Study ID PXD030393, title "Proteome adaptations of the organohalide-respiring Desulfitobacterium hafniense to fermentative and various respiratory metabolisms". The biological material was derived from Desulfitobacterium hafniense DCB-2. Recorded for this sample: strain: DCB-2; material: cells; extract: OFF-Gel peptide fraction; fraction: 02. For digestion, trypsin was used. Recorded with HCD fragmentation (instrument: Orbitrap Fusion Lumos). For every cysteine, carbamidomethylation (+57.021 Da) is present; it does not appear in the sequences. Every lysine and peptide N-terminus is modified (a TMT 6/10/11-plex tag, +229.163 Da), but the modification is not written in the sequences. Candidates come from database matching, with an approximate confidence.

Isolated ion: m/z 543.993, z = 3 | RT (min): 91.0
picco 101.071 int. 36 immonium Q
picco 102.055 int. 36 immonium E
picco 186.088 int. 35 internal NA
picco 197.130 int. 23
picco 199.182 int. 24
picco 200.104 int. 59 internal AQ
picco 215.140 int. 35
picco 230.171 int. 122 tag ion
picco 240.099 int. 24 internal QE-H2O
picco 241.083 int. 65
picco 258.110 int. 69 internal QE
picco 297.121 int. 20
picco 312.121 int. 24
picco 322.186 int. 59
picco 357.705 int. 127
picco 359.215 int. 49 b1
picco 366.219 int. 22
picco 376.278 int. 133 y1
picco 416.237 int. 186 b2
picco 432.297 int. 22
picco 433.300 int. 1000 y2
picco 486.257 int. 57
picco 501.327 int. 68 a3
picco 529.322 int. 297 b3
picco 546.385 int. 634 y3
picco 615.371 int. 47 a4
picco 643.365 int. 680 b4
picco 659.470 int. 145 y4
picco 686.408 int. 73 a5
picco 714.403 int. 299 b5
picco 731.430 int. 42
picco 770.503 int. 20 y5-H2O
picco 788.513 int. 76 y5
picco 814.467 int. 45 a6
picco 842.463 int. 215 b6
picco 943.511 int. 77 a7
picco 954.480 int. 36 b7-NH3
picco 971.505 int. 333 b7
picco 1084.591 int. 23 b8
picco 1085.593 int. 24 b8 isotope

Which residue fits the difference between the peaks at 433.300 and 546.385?
The step is 113.085; leucine or isoleucine (L/I) has residue mass 113.084 and matches it.

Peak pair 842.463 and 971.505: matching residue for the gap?
Between the peaks lies a gap of 129.042, matching glutamate (E), for which the residue mass is 129.043.

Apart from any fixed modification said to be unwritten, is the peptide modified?
No, none to report.

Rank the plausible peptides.
EGLNAQEILGK
Estimated confidence: confident, 99%

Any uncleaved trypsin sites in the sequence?
Zero.

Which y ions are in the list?
y1, y2, y3, y4 and y5.

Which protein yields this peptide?
DegV family protein (Dhaf_2801, B8FXA6), residues 137 to 147.

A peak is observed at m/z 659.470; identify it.
Assignment for m/z 659.470: y4, i.e. the last 4 residues (ILGK), charge 1+.